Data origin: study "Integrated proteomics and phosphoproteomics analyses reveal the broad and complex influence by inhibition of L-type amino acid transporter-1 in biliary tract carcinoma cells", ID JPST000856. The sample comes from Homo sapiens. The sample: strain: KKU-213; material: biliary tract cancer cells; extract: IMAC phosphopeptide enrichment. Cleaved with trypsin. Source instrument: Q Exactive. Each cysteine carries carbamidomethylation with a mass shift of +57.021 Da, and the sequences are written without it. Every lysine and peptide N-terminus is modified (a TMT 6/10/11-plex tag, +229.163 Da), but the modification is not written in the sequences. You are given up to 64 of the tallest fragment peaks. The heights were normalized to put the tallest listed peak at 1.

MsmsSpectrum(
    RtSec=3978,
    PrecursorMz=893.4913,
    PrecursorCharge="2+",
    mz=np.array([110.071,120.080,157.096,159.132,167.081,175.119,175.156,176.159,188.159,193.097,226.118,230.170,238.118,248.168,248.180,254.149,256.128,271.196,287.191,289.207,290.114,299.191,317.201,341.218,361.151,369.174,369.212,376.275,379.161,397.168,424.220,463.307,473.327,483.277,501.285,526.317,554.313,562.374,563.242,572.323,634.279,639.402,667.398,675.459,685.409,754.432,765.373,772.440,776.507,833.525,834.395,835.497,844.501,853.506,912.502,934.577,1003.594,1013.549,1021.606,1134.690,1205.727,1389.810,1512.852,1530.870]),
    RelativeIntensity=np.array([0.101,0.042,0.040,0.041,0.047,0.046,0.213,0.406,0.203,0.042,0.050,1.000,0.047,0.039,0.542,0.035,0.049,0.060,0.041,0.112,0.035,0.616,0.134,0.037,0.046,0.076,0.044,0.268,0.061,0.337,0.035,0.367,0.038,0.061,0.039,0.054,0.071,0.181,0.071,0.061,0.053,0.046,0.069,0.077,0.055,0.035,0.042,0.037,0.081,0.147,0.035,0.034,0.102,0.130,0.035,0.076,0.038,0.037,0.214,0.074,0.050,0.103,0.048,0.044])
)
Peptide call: S(ph)PSAISTGTLVSK, 99%
PTMs: phosphorylation on S1
Bond coverage: 11 of 12
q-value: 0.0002
Protein match: Histone-lysine N-methyltransferase ASH1L (ASH1L, Q9NR48)
Residues: 22-34
Order taken from the database: P2-S3
Ions assigned: 230.170 -> tag ion, 463.307 -> y(2), 397.168 -> b(1), 376.275 -> y(1), 1021.606 -> y(8), 562.374 -> y(3), 833.525 -> y(6), 1389.810 -> y(12), 844.501 -> parent-H3PO4^2, 776.507 -> y(5), 675.459 -> y(4), 934.577 -> y(7), 369.174 -> a(1), 1134.690 -> y(9), 554.313 -> b(4)-H3PO4, 563.242 -> b(3)-H2O, 667.398 -> b(5)-H3PO4, 483.277 -> b(3)-H3PO4, 634.279 -> b(4)-H2O, 1205.727 -> y(10), 256.128 -> PSA internal, 238.118 -> PSA-H2O internal, 369.212 -> PSAI internal, 765.373 -> b(5), 1003.594 -> y(8)-H2O, 1013.549 -> b(9)-H3PO4, 912.502 -> b(8)-H3PO4, 834.395 -> b(6)-H2O, 754.432 -> b(6)-H3PO4